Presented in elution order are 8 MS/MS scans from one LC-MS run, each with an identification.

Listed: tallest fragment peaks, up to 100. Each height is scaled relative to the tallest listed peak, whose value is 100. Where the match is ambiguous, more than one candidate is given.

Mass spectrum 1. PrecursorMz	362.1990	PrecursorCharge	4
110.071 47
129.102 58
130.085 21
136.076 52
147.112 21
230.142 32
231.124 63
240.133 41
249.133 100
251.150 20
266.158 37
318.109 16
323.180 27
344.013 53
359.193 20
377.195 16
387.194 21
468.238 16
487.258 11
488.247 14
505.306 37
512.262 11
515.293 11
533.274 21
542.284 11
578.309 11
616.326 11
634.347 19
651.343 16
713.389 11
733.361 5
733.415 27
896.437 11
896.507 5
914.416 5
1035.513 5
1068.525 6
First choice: KHINGYVEKETK
Estimated confidence: 90%
Not ruled out: none found
Fragment assignments: imm(H) = 110.071, y1-H2O = 129.102, y1-NH3 = 130.085, imm(Y) = 136.076, y1 = 147.112, b2-NH3 = 249.133, internal-HI = 251.150, b2 = 266.158, y3-H2O = 359.193, y8-H2O++ = 468.238, y4 = 505.306, b5-NH3 = 533.274, y5-H2O = 616.326, y5 = 634.347, b6 = 713.389, y6 = 733.415

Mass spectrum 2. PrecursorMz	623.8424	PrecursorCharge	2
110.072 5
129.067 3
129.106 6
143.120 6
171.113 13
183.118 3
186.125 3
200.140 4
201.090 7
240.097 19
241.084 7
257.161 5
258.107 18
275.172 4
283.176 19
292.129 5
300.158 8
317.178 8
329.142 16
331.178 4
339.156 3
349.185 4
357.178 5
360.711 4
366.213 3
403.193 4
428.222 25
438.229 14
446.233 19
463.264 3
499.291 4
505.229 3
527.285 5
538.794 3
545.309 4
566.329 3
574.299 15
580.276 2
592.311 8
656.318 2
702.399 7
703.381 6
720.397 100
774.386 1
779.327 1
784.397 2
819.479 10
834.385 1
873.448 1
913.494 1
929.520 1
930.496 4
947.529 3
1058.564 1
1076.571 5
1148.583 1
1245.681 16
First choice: VAEQVPGKYQK
Estimated confidence: 99%
Not ruled out: none found
Fragment assignments: a2 = 143.120, b2 = 171.113, internal-GK = 186.125, internal-EQ-H2O = 240.097, y2-H2O = 257.161, internal-EQ = 258.107, y2 = 275.172, internal-PGK = 283.176, internal-YQ = 292.129, b3 = 300.158, internal-GKY = 349.185, internal-EQV = 357.178, y6++ = 360.711, b4 = 428.222, y3 = 438.229, a5 = 499.291, b5 = 527.285, y9++ = 538.794, y4 = 566.329, y10++ = 574.299, y6-NH3 = 703.381, y6 = 720.397, y7 = 819.479, y8-NH3 = 930.496, y8 = 947.529, y9-H2O = 1058.564, y9 = 1076.571

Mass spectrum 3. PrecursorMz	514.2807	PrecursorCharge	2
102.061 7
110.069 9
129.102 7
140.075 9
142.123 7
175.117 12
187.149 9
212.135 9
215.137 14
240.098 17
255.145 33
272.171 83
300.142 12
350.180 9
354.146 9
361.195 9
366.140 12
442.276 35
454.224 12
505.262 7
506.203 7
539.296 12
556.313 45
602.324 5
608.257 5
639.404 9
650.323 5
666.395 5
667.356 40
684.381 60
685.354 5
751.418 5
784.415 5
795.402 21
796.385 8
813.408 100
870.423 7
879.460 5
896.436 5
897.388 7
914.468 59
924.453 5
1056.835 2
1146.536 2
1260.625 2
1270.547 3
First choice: LTEQNGIPR
Estimated confidence: 99%
Not ruled out: none found
Fragment assignments: y1 = 175.117, b2 = 215.137, y2-NH3 = 255.145, y2 = 272.171, y4 = 442.276, b4-H2O = 454.224, precursor-H2O++ = 505.262, y5-NH3 = 539.296, y5 = 556.313, y6-NH3 = 667.356, y6 = 684.381, y7-H2O = 795.402, y7-NH3 = 796.385, y7 = 813.408, y8-H2O = 896.436, y8 = 914.468

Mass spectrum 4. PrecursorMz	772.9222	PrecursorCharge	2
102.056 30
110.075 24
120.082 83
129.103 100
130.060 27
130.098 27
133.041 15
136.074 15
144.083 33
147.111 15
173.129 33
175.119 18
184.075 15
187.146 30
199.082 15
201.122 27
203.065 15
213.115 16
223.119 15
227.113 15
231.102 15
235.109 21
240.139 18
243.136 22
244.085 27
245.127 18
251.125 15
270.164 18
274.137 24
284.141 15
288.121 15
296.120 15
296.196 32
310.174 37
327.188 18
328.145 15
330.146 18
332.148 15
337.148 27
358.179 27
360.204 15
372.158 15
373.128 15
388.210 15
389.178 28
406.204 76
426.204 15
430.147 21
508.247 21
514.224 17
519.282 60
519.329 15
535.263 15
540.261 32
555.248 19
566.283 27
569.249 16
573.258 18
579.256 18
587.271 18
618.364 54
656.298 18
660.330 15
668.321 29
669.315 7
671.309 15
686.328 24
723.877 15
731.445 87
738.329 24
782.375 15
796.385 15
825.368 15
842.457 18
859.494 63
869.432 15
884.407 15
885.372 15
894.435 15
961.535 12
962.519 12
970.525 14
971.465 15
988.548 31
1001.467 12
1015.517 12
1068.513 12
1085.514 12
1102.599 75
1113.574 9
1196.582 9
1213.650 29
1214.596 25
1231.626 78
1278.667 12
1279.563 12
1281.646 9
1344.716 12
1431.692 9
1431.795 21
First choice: ISIENEQLVIGSSR
Estimated confidence: 90%
Not ruled out: none found
Fragment assignments: imm(E) = 102.056, a2 = 173.129, y1 = 175.119, b2 = 201.122, y2-NH3 = 245.127, b3-H2O = 296.196, y4-NH3 = 389.178, y4 = 406.204, y5 = 519.282, b5-NH3 = 540.261, y6 = 618.364, b6-H2O = 668.321, b6-NH3 = 669.315, b6 = 686.328, y7 = 731.445, b7-H2O = 796.385, y8-NH3 = 842.457, y8 = 859.494, y9-H2O = 970.525, y9 = 988.548, y10 = 1102.599, y11-NH3 = 1214.596, y11 = 1231.626, y12 = 1344.716

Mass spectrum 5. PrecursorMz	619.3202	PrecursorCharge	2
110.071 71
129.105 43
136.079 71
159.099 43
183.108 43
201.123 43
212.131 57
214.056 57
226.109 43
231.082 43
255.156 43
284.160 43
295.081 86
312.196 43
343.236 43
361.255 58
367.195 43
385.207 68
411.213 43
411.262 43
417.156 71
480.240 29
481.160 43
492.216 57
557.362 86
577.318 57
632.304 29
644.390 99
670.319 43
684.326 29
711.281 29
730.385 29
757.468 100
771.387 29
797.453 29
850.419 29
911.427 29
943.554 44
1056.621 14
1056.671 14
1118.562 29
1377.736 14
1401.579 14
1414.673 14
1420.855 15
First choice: M[Oxidation]M[Oxidation]WISPVTLK
Estimated confidence: 90%
Not ruled out: none found
Fragment assignments: internal-SPV = 284.160, b2 = 295.081, y3-H2O = 343.236, internal-SPVT = 385.207, b3-CH4SO = 417.156, b3 = 481.160, y5 = 557.362, y6 = 644.390, y7 = 757.468, y8 = 943.554

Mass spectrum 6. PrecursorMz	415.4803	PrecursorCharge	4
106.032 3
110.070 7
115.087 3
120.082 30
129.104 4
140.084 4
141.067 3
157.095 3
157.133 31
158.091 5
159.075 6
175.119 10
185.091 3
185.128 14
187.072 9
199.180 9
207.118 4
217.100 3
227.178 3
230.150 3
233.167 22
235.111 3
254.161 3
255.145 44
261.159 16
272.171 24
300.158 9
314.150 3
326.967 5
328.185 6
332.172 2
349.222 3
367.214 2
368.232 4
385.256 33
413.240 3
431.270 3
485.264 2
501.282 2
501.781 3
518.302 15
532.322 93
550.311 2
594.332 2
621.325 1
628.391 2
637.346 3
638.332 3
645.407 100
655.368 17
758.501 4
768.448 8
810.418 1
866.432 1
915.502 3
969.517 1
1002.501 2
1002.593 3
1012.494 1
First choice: DALLFPSFIHSQKR
Estimated confidence: 99%
Not ruled out: none found
Fragment assignments: imm(H) = 110.070, imm(F) = 120.082, y1-NH3 = 158.091, a2 = 159.075, y1 = 175.119, b2 = 187.072, b3 = 300.158, y5++ = 328.185, b4 = 413.240, y3 = 431.270, y4-NH3 = 501.282, y8++ = 501.781, y4 = 518.302, y9++ = 550.311, y5-H2O = 637.346, y5-NH3 = 638.332, y5 = 655.368, y6 = 768.448, y7 = 915.502

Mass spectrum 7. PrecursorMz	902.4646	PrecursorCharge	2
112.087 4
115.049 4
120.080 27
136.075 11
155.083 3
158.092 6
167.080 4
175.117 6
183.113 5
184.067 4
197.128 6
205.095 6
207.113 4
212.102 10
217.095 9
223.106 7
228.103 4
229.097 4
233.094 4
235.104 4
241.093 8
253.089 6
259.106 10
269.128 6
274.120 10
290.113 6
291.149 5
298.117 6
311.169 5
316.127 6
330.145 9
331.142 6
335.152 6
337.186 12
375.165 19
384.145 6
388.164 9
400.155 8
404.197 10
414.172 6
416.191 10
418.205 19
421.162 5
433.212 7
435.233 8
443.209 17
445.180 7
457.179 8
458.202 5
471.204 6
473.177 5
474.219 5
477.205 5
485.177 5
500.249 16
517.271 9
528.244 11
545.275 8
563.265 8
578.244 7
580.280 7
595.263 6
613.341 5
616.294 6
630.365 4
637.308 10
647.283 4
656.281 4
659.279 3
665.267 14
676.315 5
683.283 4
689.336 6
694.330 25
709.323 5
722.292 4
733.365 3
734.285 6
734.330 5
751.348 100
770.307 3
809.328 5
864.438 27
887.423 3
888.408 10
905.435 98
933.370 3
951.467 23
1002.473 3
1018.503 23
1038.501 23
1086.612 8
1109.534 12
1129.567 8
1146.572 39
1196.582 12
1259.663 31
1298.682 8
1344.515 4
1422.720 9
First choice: LGPNYLQIPVNC[Carbamidomethyl]PYR
Estimated confidence: 98%
Not ruled out: none found
Fragment assignments: imm(R-NH3) = 112.087, imm(Y) = 136.075, y1-NH3 = 158.092, y1 = 175.117, internal-PVN = 311.169, internal-PNY = 375.165, y3-NH3 = 418.205, y3 = 435.233, internal-PVNC[Carbamidomethyl] = 471.204, b5-NH3 = 528.244, b5 = 545.275, y4-NH3 = 578.244, y4 = 595.263, y7-NH3 = 888.408, y7 = 905.435, y8 = 1018.503, y9-NH3 = 1129.567, y9 = 1146.572, y10 = 1259.663, y11 = 1422.720

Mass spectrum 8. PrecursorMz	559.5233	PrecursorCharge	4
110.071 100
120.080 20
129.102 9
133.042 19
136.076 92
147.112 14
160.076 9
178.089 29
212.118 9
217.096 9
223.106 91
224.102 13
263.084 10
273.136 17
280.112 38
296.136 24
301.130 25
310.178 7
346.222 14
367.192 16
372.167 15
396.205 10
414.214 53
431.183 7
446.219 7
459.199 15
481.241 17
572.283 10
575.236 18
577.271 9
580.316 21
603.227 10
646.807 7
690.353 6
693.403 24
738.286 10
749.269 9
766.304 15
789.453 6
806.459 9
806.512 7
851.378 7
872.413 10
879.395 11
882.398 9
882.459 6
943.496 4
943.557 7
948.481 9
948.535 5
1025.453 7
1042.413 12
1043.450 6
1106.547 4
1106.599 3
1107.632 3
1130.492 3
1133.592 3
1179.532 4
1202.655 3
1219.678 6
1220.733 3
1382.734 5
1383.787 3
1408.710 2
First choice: SYC[Carbamidomethyl]FSAHYIYHLLVNGYK
Estimated confidence: 99%
Not ruled out: none found
Fragment assignments: imm(H) = 110.071, imm(F) = 120.080, y1-H2O = 129.102, imm(C(cam)) = 133.042, imm(Y) = 136.076, y1 = 147.112, a2 = 223.106, internal-HY-CO = 273.136, internal-SAH = 296.136, internal-HY = 301.130, y2 = 310.178, y3 = 367.192, internal-AHY = 372.167, internal-HYI = 414.214, internal-SAHY = 459.199, y4 = 481.241, y5 = 580.316, y6 = 693.403, y7-NH3 = 789.453, y9 = 1106.599, y10-NH3 = 1202.655, y10 = 1219.678, y11 = 1382.734

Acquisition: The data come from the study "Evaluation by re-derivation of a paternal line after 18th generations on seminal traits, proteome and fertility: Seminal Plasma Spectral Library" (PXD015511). The origin of the sample is Oryctolagus cuniculus. The sample: strain: paternal line R; material: seminal plasma; extract: 1D SDS-PAGE gel slices, in-gel trypsin digest. Proteins were cut into peptides with trypsin. Run on TripleTOF 5600.